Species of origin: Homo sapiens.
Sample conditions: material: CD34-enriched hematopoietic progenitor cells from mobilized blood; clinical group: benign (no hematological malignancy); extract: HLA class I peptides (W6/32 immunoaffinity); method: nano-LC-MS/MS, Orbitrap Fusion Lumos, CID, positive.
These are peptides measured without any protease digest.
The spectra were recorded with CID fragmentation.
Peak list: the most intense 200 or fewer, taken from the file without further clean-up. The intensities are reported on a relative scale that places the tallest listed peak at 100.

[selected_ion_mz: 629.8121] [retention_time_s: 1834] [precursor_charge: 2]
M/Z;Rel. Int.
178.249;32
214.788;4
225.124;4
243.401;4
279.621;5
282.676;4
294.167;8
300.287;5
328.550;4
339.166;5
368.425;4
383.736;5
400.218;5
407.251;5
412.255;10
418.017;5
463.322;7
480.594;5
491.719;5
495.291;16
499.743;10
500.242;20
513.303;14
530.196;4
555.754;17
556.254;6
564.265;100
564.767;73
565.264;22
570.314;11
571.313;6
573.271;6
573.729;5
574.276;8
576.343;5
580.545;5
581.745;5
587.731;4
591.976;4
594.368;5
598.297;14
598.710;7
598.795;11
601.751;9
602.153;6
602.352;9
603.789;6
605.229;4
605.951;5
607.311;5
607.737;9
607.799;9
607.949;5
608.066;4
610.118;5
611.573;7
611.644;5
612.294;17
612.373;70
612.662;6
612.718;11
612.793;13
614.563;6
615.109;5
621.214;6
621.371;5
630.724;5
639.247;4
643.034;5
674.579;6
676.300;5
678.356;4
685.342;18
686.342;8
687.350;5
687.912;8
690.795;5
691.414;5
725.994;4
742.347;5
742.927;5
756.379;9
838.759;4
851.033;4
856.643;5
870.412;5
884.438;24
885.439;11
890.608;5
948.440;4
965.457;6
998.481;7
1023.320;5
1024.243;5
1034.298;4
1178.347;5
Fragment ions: [(965.457, "y(8)"), (294.167, "b(2)"), (407.251, "b(3)"), (570.314, "b(4)"), (685.342, "b(5)"), (756.379, "b(6)"), (884.438, "b(7)"), (998.481, "b(8)"), (499.743, "b(8)(2+)"), (564.265, "b(9)(2+)"), (555.754, "b(9)-17(2+)"), (556.254, "b(9)-17(2+) 13C"), (564.767, "b(9)(2+) 13C"), (565.264, "b(9)(2+) 13C2"), (571.313, "b(4) 13C"), (686.342, "b(5) 13C"), (687.350, "b(5) 13C2"), (885.439, "b(7) 13C")]
Proposed peptides:
* HRIYDAQNEL	0.99
Formula: C54H83N17O18 | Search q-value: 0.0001 | Protein: DCC-interacting protein 13-alpha (APPL1, Q9UKG1) | Position in protein: 45-54 | Taxon: Homo sapiens | Measured neutral mass: 1257.610 Da | Residues the ladder does not order: H1-R2